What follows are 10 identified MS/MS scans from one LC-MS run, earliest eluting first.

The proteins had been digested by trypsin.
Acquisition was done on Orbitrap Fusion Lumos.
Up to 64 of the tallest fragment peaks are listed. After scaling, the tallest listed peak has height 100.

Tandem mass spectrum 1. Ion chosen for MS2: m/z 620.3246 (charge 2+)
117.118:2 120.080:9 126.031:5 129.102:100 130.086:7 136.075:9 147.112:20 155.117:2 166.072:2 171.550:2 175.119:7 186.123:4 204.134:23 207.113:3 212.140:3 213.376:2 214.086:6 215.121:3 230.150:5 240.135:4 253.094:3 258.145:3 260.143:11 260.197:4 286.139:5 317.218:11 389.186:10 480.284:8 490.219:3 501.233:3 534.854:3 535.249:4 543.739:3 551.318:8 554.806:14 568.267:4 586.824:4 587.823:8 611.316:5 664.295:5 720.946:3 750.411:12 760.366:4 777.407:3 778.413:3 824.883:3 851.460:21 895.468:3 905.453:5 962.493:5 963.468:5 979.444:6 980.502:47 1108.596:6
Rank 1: MKETAQAYLGK - high
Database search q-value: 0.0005; Order taken from the database: A5-Q6
Explained peaks:
129.102: y1-H2O
980.502: y9
204.134: y2
851.460: y8
147.112: y1
554.806: y10++
750.411: y7
317.218: y3
260.143: b2
389.186: b3
136.075: imm(Y)
480.284: y4
551.318: y5
130.086: y1-NH3
1108.596: y10
962.493: y9-H2O
611.316: prec-H2O++
230.150: internal-KE-CO
963.468: y9-NH3
240.135: internal-KE-H2O
760.366: b7
186.123: y2-H2O
258.145: internal-KE

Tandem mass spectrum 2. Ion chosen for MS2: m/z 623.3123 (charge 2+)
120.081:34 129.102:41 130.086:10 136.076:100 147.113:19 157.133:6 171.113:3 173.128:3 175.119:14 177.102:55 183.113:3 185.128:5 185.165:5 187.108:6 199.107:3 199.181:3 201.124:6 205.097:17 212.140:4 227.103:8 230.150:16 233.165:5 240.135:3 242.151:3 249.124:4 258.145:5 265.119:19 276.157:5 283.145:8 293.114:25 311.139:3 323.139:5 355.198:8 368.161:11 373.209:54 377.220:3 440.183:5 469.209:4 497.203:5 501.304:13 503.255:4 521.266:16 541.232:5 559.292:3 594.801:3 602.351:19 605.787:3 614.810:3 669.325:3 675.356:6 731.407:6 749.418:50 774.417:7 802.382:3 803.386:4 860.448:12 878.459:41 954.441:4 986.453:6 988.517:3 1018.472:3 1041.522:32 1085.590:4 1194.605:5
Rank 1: GFYEFTKPEK - high
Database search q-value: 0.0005; Order taken from the database: none
Explained peaks:
136.076: imm(Y)
177.102: a2
373.209: y3
749.418: y6
878.459: y7
129.102: y1-H2O
120.081: imm(F)
1041.522: y8
293.114: internal-YE
147.113: y1
265.119: internal-YE-CO
602.351: y5
205.097: b2
230.150: internal-TK
521.266: y8++
501.304: y4
860.448: y7-H2O
368.161: b3
130.086: y1-NH3
227.103: internal-PE
283.145: internal-FY-CO
355.198: y3-H2O
731.407: y6-H2O
497.203: b4
440.183: internal-FYE
541.232: internal-YEFT
258.145: y2-H2O
276.157: y2
469.209: a4
212.140: internal-TK-H2O
249.124: internal-FT
199.107: internal-PE-CO
594.801: y9++
377.220: internal-FTK
311.139: internal-FY

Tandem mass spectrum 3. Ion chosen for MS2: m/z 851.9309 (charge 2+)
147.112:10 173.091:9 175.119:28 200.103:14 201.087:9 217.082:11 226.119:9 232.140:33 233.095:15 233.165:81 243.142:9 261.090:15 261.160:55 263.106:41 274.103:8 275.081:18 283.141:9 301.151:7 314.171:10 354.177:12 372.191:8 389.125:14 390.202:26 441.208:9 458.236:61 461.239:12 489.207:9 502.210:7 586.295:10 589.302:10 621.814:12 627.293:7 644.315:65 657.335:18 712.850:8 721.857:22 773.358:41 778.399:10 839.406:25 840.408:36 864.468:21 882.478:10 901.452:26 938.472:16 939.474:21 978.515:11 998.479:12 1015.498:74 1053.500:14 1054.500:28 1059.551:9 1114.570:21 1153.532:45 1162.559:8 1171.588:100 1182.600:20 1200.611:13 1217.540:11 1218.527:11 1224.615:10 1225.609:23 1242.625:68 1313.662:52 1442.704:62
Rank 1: FLEAAGVNKEWPEGR - high
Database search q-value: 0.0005; Order taken from the database: P12-E13
Explained peaks:
1171.588: y10
233.165: a2
1015.498: y8
1242.625: y11
644.315: y5
1442.704: y13
458.236: y4
261.160: b2
1313.662: y12
773.358: y6
232.140: y2
175.119: y1
390.202: b3
901.452: y7
1225.609: y11-NH3
721.857: y13++
1114.570: y9
657.335: y12++
200.103: internal-AAG
621.814: y11++
461.239: b4
998.479: y8-NH3
1224.615: y11-H2O
589.302: b6
314.171: internal-LEA
778.399: y14++
586.295: y10++
1059.551: b10
441.208: y4-NH3
173.091: internal-EA-CO
201.087: internal-EA
712.850: y13-H2O++
372.191: b3-H2O
627.293: y5-NH3

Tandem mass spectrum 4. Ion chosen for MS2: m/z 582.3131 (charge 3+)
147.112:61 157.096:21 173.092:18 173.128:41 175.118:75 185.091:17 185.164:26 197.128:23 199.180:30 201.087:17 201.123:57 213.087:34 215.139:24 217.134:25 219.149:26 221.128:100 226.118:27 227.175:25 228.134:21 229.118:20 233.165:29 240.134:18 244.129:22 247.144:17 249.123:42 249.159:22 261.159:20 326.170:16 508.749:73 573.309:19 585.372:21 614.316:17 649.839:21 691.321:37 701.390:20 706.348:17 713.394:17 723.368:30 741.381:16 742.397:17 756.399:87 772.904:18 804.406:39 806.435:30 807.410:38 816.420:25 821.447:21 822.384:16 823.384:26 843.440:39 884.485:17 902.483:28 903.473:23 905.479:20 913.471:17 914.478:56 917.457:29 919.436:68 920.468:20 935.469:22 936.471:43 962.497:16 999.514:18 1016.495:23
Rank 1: LSVFAEVDKPVSPSNR - high
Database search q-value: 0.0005; Order taken from the database: E6-V7, P10-N15
Explained peaks:
756.399: y7
175.118: y1
201.123: b2
173.128: a2
807.410: y15-H2O++
723.368: y13++
816.420: y15++
649.839: y12++
772.904: y14++
999.514: y9
884.485: y8
614.316: y11++

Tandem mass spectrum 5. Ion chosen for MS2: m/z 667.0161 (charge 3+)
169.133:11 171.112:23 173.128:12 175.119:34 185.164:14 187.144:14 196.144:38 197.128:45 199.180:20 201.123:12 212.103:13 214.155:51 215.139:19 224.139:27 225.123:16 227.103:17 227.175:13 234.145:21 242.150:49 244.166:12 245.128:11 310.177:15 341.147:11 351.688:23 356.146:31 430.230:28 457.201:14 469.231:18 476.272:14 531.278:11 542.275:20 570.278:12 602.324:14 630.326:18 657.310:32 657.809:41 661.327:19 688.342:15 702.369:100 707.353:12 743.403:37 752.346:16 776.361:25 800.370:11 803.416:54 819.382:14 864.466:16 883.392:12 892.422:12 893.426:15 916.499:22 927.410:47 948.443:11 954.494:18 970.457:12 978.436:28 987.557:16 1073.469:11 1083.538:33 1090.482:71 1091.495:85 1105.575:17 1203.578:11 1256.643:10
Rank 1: LGIDKTDPNELTPEEISK - fairly high
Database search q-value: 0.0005; Order taken from the database: L1-G2, I3-D7, P8-N9, P13-E14, E15-I16, S17-K18
Explained peaks:
702.369: y6
803.416: y7
743.403: b7
1083.538: b10
356.146: internal-PEE
171.112: b2
351.688: y6++
916.499: y8
234.145: y2
542.275: b10++
469.231: b9-NH3++
954.494: b9
476.272: y4
341.147: internal-PNE
1256.643: y11

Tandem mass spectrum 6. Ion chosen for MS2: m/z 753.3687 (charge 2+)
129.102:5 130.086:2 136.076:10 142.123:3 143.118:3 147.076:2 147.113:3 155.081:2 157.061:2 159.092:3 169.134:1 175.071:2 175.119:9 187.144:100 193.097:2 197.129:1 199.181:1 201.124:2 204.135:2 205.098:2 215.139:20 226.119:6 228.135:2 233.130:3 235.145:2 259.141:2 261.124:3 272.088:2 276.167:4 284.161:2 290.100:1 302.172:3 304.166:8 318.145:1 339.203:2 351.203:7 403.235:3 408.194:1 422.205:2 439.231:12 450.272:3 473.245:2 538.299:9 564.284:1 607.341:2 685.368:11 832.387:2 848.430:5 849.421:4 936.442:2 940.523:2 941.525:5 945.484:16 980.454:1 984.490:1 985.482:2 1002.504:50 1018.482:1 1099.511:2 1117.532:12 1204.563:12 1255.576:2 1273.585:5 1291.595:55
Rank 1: TISSDGPYFVYTR - high
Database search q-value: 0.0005; Order taken from the database: T1-I2
Explained peaks:
187.144: a2
1291.595: y11
1002.504: y8
215.139: b2
945.484: y7
1204.563: y10
439.231: y3
1117.532: y9
685.368: y5
136.076: imm(Y)
538.299: y4
175.119: y1
848.430: y6
1273.585: y11-H2O
276.167: y2
302.172: b3
233.130: internal-PY-CO
261.124: internal-PY
201.124: internal-IS
272.088: internal-SSD-H2O
985.482: y8-NH3
175.071: internal-SS
473.245: y7++
259.141: y2-NH3
157.061: internal-SS-H2O
147.076: internal-SS-CO
284.161: b3-H2O
155.081: internal-GP
422.205: y3-NH3
318.145: internal-GPY
408.194: internal-PYF
984.490: y8-H2O
197.129: b2-H2O
290.100: internal-SSD

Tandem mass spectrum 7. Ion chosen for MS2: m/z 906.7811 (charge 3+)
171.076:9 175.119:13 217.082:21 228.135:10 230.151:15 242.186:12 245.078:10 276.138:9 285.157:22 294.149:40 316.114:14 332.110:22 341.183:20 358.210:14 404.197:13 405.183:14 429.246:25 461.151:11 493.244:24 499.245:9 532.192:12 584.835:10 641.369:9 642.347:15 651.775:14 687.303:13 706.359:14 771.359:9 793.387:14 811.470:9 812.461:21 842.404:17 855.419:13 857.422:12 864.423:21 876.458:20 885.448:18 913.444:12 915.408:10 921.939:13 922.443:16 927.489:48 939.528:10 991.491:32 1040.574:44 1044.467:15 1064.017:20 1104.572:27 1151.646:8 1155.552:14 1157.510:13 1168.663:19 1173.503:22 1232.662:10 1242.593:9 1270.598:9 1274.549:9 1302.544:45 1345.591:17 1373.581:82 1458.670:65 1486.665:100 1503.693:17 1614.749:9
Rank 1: TDDEAVQREEEAIKLDGLNVAQM[Oxidation]K - high
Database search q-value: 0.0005; Order taken from the database: T1-D2, V6-R8, G17-L18, A21-Q22, M23-K24
Explained peaks:
1486.665: b13
1373.581: b12
1458.670: a13
927.489: y9-CH4SO
1302.544: b11
1040.574: y10-CH4SO
294.149: y2
991.491: y9
1104.572: y10
429.246: y4-CH4SO
493.244: y4
285.157: internal-GLN
332.110: b3
1173.503: b10
812.461: y8-CH4SO
864.423: b15++
217.082: b2
1064.017: b19++
876.458: y8
1168.663: y11-CH4SO
885.448: prec-CH4SO+++
1345.591: a12
922.443: b16++ M+1
1044.467: b9
230.151: y2-CH4SO
405.183: y3-NH3
651.775: b11++
706.359: y6
358.210: y3-CH4SO
316.114: internal-DEA
404.197: y3-H2O
687.303: b12++
855.419: b15-H2O++
921.939: b16++
532.192: b5
242.186: internal-IK
461.151: b4
228.135: internal-VQ
1232.662: y11
915.408: b8
245.078: internal-DE
276.138: y2-H2O
1274.549: a11
1614.749: b14

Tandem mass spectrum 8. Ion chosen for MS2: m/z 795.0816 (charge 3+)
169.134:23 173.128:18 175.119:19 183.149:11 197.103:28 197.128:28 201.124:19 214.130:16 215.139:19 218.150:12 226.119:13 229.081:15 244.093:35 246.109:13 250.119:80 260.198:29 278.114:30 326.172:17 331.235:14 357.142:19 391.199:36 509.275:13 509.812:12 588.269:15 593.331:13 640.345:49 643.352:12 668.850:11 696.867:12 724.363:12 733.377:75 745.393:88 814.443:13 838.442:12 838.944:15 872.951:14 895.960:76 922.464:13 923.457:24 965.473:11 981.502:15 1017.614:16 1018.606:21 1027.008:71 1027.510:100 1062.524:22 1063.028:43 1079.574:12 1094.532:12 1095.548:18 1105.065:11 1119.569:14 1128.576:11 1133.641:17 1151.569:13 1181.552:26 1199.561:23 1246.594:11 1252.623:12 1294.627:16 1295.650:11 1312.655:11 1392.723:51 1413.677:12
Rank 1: GRPTIDGRPGESLEPLDFDALK - fairly high
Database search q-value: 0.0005; Order taken from the database: G1-R2, P3-D6, G7-L13, P15-L16, F18-D19, L21-K22
Explained peaks:
1027.510: b19++ M+1
895.960: b17++
733.377: b14++
1027.008: b19++
640.345: b6
1063.028: b20++ M+1
260.198: y2
197.103: b2-NH3
1062.524: b20++
326.172: internal-PLD
214.130: b2
588.269: internal-PLDFD
838.944: b16++ M+1
1119.569: b11-NH3
331.235: y3
593.331: y5
838.442: b16++
724.363: b14-H2O++
668.850: b13++

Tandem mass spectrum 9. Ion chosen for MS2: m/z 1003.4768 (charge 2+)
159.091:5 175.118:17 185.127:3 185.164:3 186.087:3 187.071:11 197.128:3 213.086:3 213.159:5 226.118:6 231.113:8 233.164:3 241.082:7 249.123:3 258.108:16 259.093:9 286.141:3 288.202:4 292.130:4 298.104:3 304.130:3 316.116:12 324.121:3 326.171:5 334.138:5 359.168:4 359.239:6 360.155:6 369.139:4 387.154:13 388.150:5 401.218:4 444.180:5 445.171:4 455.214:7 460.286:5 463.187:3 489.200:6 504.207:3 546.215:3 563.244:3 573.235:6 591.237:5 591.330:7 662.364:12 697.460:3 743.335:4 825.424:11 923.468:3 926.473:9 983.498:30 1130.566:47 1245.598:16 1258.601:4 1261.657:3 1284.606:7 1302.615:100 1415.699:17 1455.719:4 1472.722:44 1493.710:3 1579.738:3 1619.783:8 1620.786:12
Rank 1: AGEEFGIGDFGTYAMTALR - fairly high
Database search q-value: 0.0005; Order taken from the database: A1-E3
Explained peaks:
1302.615: y12
1130.566: y10
1472.722: y14
983.498: y9
1415.699: y13
175.118: y1
1245.598: y11
258.108: b3
387.154: b4
316.116: internal-GEE
1620.786: y15 M+1
662.364: y6
187.071: internal-GE
825.424: y7
926.473: y8
259.093: internal-EE
1619.783: y15
241.082: internal-EE-H2O
1284.606: y12-H2O
591.330: y5
573.235: b6-H2O
359.239: y3
591.237: b6
334.138: internal-EFG
460.286: y4
369.139: b4-H2O
288.202: y2
743.335: b8-H2O
185.127: internal-AL
563.244: a6
298.104: internal-GEE-H2O
304.130: internal-AMT
286.141: internal-IGD

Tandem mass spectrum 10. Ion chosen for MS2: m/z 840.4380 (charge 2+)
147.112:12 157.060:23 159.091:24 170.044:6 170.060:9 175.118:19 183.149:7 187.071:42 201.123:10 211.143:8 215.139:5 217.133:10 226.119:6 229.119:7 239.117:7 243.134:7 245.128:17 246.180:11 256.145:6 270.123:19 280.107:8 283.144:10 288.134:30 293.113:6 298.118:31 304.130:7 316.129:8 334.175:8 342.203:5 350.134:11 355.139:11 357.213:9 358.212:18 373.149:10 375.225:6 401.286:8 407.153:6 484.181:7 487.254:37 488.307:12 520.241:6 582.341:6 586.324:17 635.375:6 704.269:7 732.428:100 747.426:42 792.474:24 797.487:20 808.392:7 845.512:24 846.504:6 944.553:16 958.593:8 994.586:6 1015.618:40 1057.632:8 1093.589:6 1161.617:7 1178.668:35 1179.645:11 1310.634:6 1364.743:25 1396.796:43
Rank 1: EWGEYGLLPFLEVK - high
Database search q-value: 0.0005; Order taken from the database: E1-W2, E4-Y5
Explained peaks:
732.428: y6
187.071: internal-GE
1015.618: y9
487.254: internal-PFLE
298.118: b2-H2O
288.134: a2
1364.743: y12
845.512: y7
159.091: imm(W)
358.212: internal-LPF
245.128: internal-PF
586.324: internal-PFLEV
147.112: y1
488.307: y4
355.139: b3-H2O
350.134: internal-GEY
246.180: y2
217.133: internal-PF-CO
201.123: internal-EV-CO
373.149: b3
357.213: y3-H2O
334.175: internal-YGL
316.129: b2
958.593: y8
211.143: internal-LP
229.119: internal-EV
183.149: internal-LP-CO
484.181: b4-H2O
243.134: internal-LE
704.269: b6-H2O
375.225: y3
293.113: internal-EY
635.375: y5
407.153: internal-GEYG
342.203: internal-LEV
215.139: internal-LE-CO